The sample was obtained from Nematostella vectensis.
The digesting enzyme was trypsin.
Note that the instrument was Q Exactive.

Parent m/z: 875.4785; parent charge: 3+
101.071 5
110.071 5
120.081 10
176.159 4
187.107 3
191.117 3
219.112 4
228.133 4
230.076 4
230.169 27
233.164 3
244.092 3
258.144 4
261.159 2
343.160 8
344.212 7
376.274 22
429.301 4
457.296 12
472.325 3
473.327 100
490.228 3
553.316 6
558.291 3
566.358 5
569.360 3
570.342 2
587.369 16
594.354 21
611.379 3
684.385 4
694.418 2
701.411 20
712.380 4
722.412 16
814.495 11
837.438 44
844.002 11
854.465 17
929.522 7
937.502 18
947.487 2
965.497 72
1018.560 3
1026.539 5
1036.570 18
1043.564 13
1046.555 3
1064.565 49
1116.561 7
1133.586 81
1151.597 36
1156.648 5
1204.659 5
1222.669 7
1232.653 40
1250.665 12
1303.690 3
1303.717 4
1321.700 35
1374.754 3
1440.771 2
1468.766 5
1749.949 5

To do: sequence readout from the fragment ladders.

A neutral mass of 2623.414 Da follows from the precursor at m/z 875.4785 with charge 3+.

y fragments, read from the C-terminus, starting with one water and one proton (19.018):
y1 376.274: +357.256 = K(+229.16)
y2 473.327: +97.053 = P
y3 587.369: +114.042 = N
y4 701.411: +114.042 = N
y5 814.495: +113.084 = L/I
y6 929.522: +115.027 = D
y7 1043.564: +114.042 = N
y8 1156.648: +113.084 = L/I
y9 1303.717: +147.069 = F
y10 1374.754: +71.037 = A
What is left from the last y ion to MH+: 1249.67 = unidentified residues

b ions: N-terminus first, starting mass one proton (1.007):
b1 344.212: +343.205 = N with the terminal +229.16
b2 457.296: +113.084 = L/I
b3 594.354: +137.058 = H
b4 722.412: +128.058 = Q
b5 837.438: +115.026 = D
b6 965.497: +128.059 = Q
b7 1064.565: +99.068 = V
b8 1151.597: +87.032 = S
b9 1250.665: +99.068 = V
b10 1321.700: +71.035 = A
b11 1468.766: +147.066 = F

Match: [TMT6plex]-NIHQDQVSVAFLNDLNNPK[TMT6plex], calculated mass 2623.412 Da. The ladders do not distinguish L from I.

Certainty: 99%
Annotated peaks: 376.274: y_1 | 473.327: y_2 | 587.369: y_3 | 701.411: y_4 | 814.495: y_5 | 929.522: y_6 | 1043.564: y_7 | 1156.648: y_8 | 1303.717: y_9 | 1374.754: y_10 | 344.212: b_1 | 457.296: b_2 | 594.354: b_3 | 722.412: b_4 | 837.438: b_5 | 965.497: b_6 | 1064.565: b_7 | 1151.597: b_8 | 1250.665: b_9 | 1321.700: b_10 | 1468.766: b_11 | 569.360: y_3-H2O | 570.342: y_3-NH3 | 684.385: y_4-NH3 | 1026.539: y_7-NH3 | 947.487: b_6-H2O | 1046.555: b_7-H2O | 1133.586: b_8-H2O | 1232.653: b_9-H2O | 1303.690: b_10-H2O | 1116.561: b_18-NH3++ | 429.301: a_2 | 566.358: a_3 | 694.418: a_4 | 937.502: a_6 | 1036.570: a_7 | 1222.669: a_9 | 1440.771: a_11 | 187.107: int. VS | 191.117: int. AF-CO | 219.112: int. AF | 228.133: int. QV | 230.076: int. ND | 233.164: int. FL-CO | 244.092: int. QD | 258.144: int. SVA | 261.159: int. FL | 343.160: int. DQV | 490.228: int. FLND | 101.071: Q immonium | 110.071: H immonium | 120.081: F immonium | 230.169: whole tag